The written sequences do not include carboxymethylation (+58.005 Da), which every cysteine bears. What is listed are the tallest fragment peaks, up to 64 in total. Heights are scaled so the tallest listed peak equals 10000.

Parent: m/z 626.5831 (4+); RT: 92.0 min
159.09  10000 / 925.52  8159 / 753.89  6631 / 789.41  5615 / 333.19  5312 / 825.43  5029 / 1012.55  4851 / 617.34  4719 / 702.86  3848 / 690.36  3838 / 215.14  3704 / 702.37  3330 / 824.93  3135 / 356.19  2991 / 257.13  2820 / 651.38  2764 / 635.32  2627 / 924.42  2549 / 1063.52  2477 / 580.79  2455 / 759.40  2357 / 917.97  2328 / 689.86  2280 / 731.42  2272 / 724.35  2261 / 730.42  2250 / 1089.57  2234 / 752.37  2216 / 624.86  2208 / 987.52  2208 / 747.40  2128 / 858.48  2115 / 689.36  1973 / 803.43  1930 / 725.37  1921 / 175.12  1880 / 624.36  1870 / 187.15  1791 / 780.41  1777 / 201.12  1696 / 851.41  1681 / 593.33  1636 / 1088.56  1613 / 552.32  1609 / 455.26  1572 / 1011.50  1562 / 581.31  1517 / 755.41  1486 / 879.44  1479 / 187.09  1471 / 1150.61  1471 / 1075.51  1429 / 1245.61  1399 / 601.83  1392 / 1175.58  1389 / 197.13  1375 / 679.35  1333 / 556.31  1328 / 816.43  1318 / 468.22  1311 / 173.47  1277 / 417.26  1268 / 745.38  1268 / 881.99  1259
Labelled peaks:
imm W	159.09
y8	925.52
y15^2+	753.89
y16^2+	789.41
y2	333.19
y17^2+ 13C	825.43
y9	1012.55
y13^2+ 13C	690.36
y17^2+	824.93
b4	356.19
b3	257.13
b7-H2O	651.38
y18^2+	917.97
y13^2+	689.86
y14^2+	725.37
internal-PPADLV	593.33
b5	455.26
b6	556.31
y15-NH3^2+	745.38
Top hit: AGQVVTIWAAGAGATHSPPADLVWK (99%)
PTMs: none; Theoretical neutral mass: 2502.3019 Da; Precursor mass error: +0.5 ppm; Intensity explained: 45%; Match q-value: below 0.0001; Observed mass: 2502.303 Da; Stretches of unproven order: A1-Q3, G13-H16, P18-V23, W24-K25

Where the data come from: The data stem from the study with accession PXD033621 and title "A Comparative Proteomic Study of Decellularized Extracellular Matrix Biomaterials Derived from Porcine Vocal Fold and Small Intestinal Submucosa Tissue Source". Sample species: Sus scrofa. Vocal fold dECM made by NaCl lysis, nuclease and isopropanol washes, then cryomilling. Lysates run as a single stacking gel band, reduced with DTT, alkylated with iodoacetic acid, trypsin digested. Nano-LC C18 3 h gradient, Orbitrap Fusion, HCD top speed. The protease used was trypsin. Instrument: Orbitrap Fusion.